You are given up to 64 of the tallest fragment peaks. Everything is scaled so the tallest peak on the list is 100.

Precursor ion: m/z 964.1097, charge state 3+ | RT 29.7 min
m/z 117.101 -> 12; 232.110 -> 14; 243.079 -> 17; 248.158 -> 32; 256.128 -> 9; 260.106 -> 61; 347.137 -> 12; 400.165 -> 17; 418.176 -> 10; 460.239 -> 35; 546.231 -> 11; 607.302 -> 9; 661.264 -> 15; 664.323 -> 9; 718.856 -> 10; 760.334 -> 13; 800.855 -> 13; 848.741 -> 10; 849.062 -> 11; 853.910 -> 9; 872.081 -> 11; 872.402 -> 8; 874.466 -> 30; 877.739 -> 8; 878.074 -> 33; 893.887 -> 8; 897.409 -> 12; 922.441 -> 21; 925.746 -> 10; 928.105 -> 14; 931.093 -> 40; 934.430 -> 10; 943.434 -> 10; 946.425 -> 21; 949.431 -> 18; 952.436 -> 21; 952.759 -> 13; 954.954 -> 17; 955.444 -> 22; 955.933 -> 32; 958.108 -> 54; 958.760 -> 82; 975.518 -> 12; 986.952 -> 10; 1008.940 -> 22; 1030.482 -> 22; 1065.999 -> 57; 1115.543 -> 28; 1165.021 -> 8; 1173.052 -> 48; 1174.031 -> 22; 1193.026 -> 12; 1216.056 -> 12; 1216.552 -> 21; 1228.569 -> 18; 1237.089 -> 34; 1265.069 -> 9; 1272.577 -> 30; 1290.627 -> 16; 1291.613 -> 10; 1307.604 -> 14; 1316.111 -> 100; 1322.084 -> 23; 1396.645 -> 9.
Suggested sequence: VC(+57.02)SAQDVASEHSNSKGEETPLGFPDTK (0.99)
Calculated monoisotopic mass: 2889.3087 Da | Error: -0.5 ppm | Share of listed intensity explained: 65% | Bonds covered: 19 of 26 | Measured neutral mass: 2889.307 Da | Residues whose order the peaks leave open: S12-K15, G16-E17, P20-L21, P24-D25, T26-K27
Explained peaks: {"y2": 248.158, "y4": 460.239, "y5": 607.302, "y6": 664.323, "y8": 874.466, "y9": 975.518, "y12": 1290.627, "y16^2+": 853.910, "y17^2+": 922.441, "y18^2+": 986.952, "y19^2+": 1030.482, "y20^2+": 1065.999, "y21^2+": 1115.543, "y22^2+": 1173.052, "y23^2+": 1237.089, "y24^2+": 1272.577, "y25^2+": 1316.111, "y25^3+": 877.739, "y26^3+": 931.093, "b2": 260.106, "b3": 347.137, "b4": 418.176, "b5": 546.231, "b6": 661.264, "b7": 760.334, "b15^2+": 800.855, "b17^2+": 893.887, "b19^2+": 1008.940, "b23^2+": 1216.056, "b25^2+": 1322.084, "y11-NH3": 1216.552, "y23-NH3^2+": 1228.569, "y25-NH3^2+": 1307.604, "b4-H2O": 400.165, "a2": 232.110, "precursor-H2O^3+": 958.108}

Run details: Recorded for this sample: run type: standard. Fragmentation technique: HCD. The peptides are synthetic standards.